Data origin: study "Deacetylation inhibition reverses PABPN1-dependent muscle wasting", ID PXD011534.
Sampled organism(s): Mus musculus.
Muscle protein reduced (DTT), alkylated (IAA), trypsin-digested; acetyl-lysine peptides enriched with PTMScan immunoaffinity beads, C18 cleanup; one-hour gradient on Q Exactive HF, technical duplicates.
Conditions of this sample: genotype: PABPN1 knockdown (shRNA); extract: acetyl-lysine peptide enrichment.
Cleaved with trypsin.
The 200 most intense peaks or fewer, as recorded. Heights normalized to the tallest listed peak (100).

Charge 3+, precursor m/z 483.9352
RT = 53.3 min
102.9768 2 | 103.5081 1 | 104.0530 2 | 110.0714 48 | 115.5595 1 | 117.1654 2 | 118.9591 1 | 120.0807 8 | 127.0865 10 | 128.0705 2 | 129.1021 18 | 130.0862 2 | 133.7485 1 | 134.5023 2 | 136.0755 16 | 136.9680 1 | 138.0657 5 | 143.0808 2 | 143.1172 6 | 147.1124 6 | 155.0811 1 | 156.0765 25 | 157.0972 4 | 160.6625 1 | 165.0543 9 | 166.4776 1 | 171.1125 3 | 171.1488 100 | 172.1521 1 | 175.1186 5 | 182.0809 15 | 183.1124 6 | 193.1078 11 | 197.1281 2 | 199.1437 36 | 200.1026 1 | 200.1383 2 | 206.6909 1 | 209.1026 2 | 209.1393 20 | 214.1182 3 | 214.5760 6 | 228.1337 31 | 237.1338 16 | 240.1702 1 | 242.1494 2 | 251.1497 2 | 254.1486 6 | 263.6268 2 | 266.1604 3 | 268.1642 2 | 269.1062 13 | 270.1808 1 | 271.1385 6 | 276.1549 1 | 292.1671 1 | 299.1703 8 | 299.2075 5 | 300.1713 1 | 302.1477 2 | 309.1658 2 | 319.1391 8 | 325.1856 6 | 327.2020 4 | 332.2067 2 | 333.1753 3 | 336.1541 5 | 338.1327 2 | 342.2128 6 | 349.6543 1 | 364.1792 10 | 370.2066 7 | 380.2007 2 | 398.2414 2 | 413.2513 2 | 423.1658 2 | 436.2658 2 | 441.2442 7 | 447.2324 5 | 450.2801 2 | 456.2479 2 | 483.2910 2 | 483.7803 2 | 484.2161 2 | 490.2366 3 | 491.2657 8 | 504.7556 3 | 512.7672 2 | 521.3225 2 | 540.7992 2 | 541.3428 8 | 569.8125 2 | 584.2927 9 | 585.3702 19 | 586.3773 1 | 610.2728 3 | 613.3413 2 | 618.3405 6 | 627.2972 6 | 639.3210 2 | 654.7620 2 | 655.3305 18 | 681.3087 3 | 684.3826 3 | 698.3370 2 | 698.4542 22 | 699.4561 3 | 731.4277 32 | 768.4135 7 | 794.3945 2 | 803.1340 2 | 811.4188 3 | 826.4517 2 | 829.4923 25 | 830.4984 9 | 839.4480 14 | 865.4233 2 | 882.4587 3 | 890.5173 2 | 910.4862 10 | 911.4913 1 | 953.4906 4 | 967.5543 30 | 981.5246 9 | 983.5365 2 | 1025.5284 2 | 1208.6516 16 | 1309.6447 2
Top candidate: [Carbamyl]-VVAGVAAALAHKYH
Estimated probability: 0.85
Alternatives: none of these (prob. 0.15)
Mods: carbamylation on the N-terminus
Elemental formula: C66H104N20O17
Error: -3.5 ppm
Backbone bonds with an ion: 12 of 13
Observed mass: 1448.784 Da
Order not fixed by the main ion series: A3-G4
Fragment annotation: 110.0714 = imm H; 228.1337 = internal VAG; 156.0765 = y1; 655.3305 = y5; 1208.6516 = y12; 136.0755 = imm Y; 839.4480 = y7; 910.4862 = y8; 981.5246 = y9; 584.2927 = y4; 299.1703 = internal AGVA; 319.1391 = y2; 491.2657 = y9^2+; 370.2066 = b4; 768.4135 = y6; 342.2128 = a4; 447.2324 = y3; 138.0657 = y1-H2O; 327.2020 = internal VAGV; 214.1182 = internal AAA; 540.7992 = y10^2+; 242.1494 = b2; 143.0808 = b1; 450.2801 = internal LAHK; 300.1713 = internal AGVA isotope; 911.4913 = y8 isotope